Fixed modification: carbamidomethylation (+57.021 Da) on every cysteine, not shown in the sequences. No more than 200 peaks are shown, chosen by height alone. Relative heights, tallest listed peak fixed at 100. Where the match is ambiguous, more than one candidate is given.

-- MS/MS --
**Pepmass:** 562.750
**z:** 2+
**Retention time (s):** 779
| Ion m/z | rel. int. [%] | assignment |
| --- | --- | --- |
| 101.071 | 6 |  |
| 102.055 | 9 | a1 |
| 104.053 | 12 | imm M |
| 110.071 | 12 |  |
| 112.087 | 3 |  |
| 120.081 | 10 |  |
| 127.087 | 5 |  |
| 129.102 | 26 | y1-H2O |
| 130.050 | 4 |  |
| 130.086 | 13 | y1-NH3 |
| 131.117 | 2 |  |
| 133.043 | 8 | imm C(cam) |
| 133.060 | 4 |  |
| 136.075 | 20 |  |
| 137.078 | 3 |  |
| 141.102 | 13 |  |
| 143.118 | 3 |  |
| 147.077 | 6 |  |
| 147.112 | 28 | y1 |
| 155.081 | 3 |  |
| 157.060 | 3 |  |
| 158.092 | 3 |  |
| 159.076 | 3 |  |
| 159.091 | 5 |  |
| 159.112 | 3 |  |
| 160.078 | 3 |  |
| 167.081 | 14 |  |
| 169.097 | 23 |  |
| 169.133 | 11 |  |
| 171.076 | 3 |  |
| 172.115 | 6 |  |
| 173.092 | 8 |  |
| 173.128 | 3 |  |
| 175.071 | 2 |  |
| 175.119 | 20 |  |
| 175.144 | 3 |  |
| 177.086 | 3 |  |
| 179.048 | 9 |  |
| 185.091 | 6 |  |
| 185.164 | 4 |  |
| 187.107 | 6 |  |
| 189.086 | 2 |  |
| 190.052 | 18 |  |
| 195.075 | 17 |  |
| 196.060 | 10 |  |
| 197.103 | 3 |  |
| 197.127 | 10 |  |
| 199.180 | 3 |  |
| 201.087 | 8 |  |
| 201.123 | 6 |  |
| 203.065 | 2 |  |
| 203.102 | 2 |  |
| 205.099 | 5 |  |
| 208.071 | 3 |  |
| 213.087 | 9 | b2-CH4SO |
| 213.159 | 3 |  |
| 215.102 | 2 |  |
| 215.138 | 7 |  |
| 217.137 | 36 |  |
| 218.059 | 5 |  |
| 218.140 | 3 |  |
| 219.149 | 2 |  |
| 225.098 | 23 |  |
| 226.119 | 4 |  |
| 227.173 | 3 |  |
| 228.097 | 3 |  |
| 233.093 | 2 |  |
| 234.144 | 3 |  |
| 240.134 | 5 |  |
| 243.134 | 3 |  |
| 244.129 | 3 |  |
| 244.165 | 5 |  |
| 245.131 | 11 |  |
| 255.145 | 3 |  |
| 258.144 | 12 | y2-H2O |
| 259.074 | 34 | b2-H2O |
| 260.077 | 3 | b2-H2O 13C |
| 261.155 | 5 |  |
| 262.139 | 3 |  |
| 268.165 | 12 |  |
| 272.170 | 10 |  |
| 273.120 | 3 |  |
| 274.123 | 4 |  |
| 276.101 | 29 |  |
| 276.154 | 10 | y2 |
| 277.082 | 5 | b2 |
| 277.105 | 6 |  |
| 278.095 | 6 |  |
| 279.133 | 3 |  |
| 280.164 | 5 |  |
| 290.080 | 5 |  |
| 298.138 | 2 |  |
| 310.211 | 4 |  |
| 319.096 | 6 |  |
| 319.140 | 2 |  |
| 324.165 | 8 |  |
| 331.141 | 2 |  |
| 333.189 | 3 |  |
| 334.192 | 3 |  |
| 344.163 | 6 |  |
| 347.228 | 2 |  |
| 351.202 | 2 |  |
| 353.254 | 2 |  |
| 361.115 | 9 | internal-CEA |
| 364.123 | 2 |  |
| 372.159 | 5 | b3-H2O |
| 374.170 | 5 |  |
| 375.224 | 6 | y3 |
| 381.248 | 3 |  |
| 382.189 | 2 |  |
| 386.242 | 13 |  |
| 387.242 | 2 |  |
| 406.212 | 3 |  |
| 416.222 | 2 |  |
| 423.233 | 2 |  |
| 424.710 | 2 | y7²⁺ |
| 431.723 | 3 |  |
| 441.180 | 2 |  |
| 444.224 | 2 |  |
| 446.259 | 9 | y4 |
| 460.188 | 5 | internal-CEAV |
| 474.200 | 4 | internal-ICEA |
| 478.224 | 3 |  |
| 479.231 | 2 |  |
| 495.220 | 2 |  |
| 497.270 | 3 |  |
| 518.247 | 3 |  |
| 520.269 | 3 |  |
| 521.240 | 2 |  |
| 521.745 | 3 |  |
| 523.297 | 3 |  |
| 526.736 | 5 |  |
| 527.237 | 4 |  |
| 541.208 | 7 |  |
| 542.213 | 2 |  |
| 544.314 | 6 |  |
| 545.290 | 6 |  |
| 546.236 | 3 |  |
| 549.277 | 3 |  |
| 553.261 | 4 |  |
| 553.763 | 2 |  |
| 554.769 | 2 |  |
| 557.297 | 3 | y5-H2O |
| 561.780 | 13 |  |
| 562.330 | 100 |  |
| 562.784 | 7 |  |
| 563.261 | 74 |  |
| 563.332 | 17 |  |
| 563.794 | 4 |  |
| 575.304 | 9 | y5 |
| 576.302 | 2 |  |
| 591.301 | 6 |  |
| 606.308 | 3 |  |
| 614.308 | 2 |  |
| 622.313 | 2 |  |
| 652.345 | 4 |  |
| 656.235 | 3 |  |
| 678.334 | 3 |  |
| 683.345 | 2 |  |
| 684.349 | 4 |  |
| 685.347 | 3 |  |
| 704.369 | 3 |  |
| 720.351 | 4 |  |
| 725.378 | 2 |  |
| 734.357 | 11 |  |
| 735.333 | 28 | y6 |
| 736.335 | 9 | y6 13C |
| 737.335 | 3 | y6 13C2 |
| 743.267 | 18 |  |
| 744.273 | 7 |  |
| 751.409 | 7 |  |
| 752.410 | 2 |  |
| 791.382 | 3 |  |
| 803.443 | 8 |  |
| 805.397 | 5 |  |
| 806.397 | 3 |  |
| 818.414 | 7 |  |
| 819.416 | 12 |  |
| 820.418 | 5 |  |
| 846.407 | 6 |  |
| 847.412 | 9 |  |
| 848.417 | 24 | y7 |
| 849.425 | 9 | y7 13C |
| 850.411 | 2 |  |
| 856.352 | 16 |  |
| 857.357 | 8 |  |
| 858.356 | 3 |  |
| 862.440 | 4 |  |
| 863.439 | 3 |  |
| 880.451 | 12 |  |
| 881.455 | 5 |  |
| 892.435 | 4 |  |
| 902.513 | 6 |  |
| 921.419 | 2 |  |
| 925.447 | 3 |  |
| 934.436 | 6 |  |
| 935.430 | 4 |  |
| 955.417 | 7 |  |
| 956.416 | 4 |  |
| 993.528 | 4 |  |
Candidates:
#1 EM(+15.99)ICEAVEK: firm
PTMs: oxidation on M2
Chemical formula: C45H77N11O18S2
Bond coverage: 7 of 8
Residues the ladder does not order: E1-M2
Probably co-isolated: MLEVEHPAAK (2+, m/z 562.79): 245.131 -> b2, 386.242 -> y4, 523.297 -> y5, 751.409 -> y7, 880.451 -> y8, 993.528 -> y9

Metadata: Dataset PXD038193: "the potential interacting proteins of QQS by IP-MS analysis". The sample material stems from Arabidopsis thaliana. Sample conditions: material: anthers; time: flower stage 12-15; genotype: QQS overexpression (35S:QQS-Flag); extract: anti-FLAG immunoprecipitation. Enzymatic digestion was performed using trypsin. Tandem mass spectra were obtained on LTQ by means of HCD fragmentation.